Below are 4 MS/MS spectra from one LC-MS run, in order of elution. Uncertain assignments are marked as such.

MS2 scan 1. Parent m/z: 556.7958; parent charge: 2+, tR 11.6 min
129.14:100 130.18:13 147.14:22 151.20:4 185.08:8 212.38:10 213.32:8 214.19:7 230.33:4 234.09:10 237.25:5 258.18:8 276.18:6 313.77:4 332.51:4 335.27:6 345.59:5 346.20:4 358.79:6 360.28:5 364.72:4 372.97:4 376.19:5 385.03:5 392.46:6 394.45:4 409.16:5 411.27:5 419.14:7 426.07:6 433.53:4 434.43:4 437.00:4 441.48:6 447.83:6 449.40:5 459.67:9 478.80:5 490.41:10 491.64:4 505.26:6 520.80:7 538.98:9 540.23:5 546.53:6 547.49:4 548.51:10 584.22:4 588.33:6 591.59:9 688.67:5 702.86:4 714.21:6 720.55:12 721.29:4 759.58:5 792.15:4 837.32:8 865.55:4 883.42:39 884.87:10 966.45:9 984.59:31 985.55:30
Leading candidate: not identified

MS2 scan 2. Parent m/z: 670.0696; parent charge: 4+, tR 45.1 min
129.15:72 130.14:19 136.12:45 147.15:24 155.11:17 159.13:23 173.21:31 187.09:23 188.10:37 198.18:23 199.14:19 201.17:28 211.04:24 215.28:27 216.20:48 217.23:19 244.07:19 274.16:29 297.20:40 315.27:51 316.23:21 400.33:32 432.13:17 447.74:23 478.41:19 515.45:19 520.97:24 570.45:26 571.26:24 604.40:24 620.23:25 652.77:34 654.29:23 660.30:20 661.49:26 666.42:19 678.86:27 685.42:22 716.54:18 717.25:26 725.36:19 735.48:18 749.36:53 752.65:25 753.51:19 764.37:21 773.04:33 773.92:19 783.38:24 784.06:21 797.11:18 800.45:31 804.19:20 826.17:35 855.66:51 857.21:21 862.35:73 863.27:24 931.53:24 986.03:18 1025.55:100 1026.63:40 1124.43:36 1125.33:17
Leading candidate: LSEGASYLDHTFPAEKMDDAVAPGR, probability 0.90
Molecular formula: C116H177N31O40S
Backbone bonds with an ion: 9 of 24
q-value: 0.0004
Fragment matches:
129.15 72 none
130.14 19 none
136.12 45 immonium Y
147.15 24 none
155.11 17 none
159.13 23 none
173.21 31 a(2)
187.09 23 none
188.10 37 none
198.18 23 none
199.14 19 none
201.17 28 b(2)
211.04 24 none
215.28 27 none
216.20 48 none
217.23 19 none
244.07 19 none
274.16 29 none
297.20 40 none
315.27 51 none
316.23 21 none
400.33 32 y(4)
432.13 17 none
447.74 23 none
478.41 19 none
515.45 19 none
520.97 24 none
570.45 26 y(6)
571.26 24 none
604.40 24 none
620.23 25 none
652.77 34 none
654.29 23 none
660.30 20 none
661.49 26 b(12) 2+
666.42 19 none
678.86 27 y(13) 2+
685.42 22 y(7)
716.54 18 none
717.25 26 none
725.36 19 none
735.48 18 none
749.36 53 none
752.65 25 y(14) 2+
753.51 19 none
764.37 21 none
773.04 33 none
773.92 19 none
783.38 24 none
784.06 21 none
797.11 18 none
800.45 31 y(8)
804.19 20 none
826.17 35 none
855.66 51 y(24) 3+
857.21 21 none
862.35 73 none
863.27 24 none
931.53 24 y(9)
986.03 18 none
1025.55 100 none
1026.63 40 none
1124.43 36 none
1125.33 17 none

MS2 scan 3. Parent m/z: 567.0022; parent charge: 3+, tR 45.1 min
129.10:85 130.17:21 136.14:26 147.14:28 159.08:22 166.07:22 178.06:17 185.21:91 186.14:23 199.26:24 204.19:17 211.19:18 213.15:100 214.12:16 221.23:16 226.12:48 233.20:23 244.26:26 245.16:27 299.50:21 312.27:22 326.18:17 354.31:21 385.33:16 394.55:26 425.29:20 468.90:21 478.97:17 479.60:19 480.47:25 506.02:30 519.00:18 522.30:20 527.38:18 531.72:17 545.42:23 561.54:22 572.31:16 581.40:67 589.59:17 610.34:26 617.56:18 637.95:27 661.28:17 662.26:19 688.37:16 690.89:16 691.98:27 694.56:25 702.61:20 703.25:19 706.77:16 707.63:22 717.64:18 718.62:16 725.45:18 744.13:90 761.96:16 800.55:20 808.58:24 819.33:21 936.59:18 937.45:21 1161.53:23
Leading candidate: VIVLLPQKTWSSATR, probability 0.99
Molecular formula: C78H131N21O21
Backbone bonds with an ion: 8 of 14
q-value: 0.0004
Fragment matches:
129.10 85 none
130.17 21 none
136.14 26 none
147.14 28 none
159.08 22 immonium W
166.07 22 none
178.06 17 none
185.21 91 a(2)
186.14 23 none
199.26 24 none
204.19 17 none
211.19 18 none
213.15 100 b(2)
214.12 16 none
221.23 16 none
226.12 48 none
233.20 23 none
244.26 26 none
245.16 27 none
299.50 21 none
312.27 22 b(3)
326.18 17 none
354.31 21 y(6) 2+
385.33 16 none
394.55 26 none
425.29 20 b(4)
468.90 21 y(8) 2+
478.97 17 none
479.60 19 none
480.47 25 none
506.02 30 none
519.00 18 none
522.30 20 none
527.38 18 none
531.72 17 none
545.42 23 none
561.54 22 none
572.31 16 none
581.40 67 y(10) 2+
589.59 17 none
610.34 26 none
617.56 18 none
637.95 27 y(11) 2+
661.28 17 none
662.26 19 none
688.37 16 none
690.89 16 none
691.98 27 none
694.56 25 y(12) 2+
702.61 20 none
703.25 19 none
706.77 16 none
707.63 22 none
717.64 18 none
718.62 16 none
725.45 18 none
744.13 90 y(13) 2+
761.96 16 none
800.55 20 y(14) 2+
808.58 24 y(7)
819.33 21 none
936.59 18 y(8)
937.45 21 none
1161.53 23 y(10)

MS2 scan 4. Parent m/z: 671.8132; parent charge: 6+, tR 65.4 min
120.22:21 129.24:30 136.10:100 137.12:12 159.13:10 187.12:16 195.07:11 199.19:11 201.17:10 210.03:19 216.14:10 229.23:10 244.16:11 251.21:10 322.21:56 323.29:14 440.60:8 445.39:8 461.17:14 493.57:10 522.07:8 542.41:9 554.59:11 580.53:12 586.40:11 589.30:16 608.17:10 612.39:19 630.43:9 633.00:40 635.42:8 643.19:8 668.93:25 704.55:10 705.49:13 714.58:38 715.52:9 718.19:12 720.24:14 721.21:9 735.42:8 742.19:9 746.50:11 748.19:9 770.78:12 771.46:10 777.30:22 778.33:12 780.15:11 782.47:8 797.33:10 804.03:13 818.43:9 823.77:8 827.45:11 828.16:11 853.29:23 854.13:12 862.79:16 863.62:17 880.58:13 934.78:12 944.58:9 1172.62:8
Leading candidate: SPHWGSTYSVSVVETDYDQYALLYSQGSKGPGEDFR, probability 0.90
Molecular formula: C180H257N45O61
Backbone bonds with an ion: 10 of 35
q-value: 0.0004
Fragment matches:
120.22 21 immonium F
129.24 30 none
136.10 100 immonium Y
137.12 12 none
159.13 10 immonium W
187.12 16 none
195.07 11 none
199.19 11 none
201.17 10 none
210.03 19 none
216.14 10 none
229.23 10 none
244.16 11 none
251.21 10 none
322.21 56 y(2)
323.29 14 none
440.60 8 none
445.39 8 none
461.17 14 none
493.57 10 none
522.07 8 none
542.41 9 none
554.59 11 none
580.53 12 none
586.40 11 none
589.30 16 y(11) 2+
608.17 10 none
612.39 19 none
630.43 9 none
633.00 40 y(12) 2+
635.42 8 none
643.19 8 none
668.93 25 prec-H2O 6+
704.55 10 none
705.49 13 none
714.58 38 y(13) 2+
715.52 9 none
718.19 12 none
720.24 14 y(6)
721.21 9 none
735.42 8 none
742.19 9 none
746.50 11 none
748.19 9 none
770.78 12 none
771.46 10 none
777.30 22 y(7)
778.33 12 y(7) isotope
780.15 11 none
782.47 8 none
797.33 10 none
804.03 13 y(21) 3+
818.43 9 none
823.77 8 none
827.45 11 y(15) 2+
828.16 11 none
853.29 23 none
854.13 12 none
862.79 16 none
863.62 17 none
880.58 13 y(23) 3+
934.78 12 none
944.58 9 y(17) 2+
1172.62 8 none

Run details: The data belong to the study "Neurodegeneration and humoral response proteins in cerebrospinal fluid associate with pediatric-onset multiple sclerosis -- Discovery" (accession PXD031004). Organism(s): Homo sapiens. Proteolysis was carried out with trypsin. Analysis was carried out on Orbitrap Fusion. Fragments were measured at unit resolution, so match them within 0.5 m/z.